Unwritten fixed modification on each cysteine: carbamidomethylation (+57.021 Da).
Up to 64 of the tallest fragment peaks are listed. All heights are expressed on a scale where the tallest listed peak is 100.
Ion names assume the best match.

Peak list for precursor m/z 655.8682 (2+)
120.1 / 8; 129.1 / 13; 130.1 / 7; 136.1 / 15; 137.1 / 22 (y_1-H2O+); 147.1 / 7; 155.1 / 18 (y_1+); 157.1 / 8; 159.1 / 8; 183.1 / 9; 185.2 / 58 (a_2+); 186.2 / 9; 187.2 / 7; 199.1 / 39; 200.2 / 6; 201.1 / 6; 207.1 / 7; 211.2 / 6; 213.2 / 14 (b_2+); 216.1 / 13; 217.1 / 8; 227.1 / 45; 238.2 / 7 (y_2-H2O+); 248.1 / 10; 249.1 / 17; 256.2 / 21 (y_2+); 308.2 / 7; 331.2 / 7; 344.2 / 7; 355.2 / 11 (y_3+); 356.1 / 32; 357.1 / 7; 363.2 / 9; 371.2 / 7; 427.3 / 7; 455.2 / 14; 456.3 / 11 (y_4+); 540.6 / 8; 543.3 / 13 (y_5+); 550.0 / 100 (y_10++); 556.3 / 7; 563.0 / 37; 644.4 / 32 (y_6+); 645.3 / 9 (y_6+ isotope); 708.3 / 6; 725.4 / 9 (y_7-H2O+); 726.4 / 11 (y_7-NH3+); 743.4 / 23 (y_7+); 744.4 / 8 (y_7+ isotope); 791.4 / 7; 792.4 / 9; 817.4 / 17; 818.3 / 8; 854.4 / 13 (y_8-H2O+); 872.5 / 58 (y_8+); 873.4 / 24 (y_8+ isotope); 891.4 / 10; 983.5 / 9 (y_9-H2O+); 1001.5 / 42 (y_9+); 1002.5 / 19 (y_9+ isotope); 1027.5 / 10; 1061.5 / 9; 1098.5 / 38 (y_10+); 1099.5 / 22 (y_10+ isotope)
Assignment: LVPEEVTSTVTK[Label:13C(6)15N(2)]
Probability correct: 99%
Calculated monoisotopic mass: 1309.7220 Da; Source protein: Centromere protein C (CENPC, Q03188); Protein positions: 508-519

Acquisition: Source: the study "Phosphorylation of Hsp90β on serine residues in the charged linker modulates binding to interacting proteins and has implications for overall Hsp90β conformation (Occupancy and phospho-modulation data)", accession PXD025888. Taxonomy: Homo sapiens. Instrument for these spectra: Orbitrap Fusion. Fragments were measured at unit resolution, so match them within 0.5 m/z.